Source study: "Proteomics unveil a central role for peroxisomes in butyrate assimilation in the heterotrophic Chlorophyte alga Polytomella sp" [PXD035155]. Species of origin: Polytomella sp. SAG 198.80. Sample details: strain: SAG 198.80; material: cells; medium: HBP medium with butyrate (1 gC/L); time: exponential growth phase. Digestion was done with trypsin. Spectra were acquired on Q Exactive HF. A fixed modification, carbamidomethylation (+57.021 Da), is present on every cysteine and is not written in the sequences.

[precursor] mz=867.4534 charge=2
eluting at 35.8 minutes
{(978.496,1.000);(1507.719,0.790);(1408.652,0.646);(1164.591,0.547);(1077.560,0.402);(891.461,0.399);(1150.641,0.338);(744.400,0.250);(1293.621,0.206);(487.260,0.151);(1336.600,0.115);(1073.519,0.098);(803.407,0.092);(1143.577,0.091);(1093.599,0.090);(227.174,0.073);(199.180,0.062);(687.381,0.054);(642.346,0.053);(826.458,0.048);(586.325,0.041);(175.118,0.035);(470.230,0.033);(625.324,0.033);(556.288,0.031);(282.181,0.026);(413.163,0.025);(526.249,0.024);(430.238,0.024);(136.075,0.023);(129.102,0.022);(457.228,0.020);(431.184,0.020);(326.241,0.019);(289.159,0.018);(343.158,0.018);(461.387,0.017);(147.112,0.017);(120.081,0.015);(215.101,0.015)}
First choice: LIVDESVSFGTVGPTGR, 99%
Chemical formula: C76H124N20O26 | Precursor mass error: -4.2 ppm | Bonds covered: 13 of 16 | Order not fixed by the main ion series: P14-G16
Explained peaks: 120.081 -> immonium F; 175.118 -> y1; 199.180 -> a2; 215.101 -> internal VD; 227.174 -> b2; 326.241 -> b3; 430.238 -> y4; 457.228 -> internal IVDE; 470.230 -> y5-NH3; 487.260 -> y5; 586.325 -> y6; 687.381 -> y7; 744.400 -> y8; 891.461 -> y9; 978.496 -> y10; 1077.560 -> y11; 1164.591 -> y12; 1293.621 -> y13; 1408.652 -> y14; 1507.719 -> y15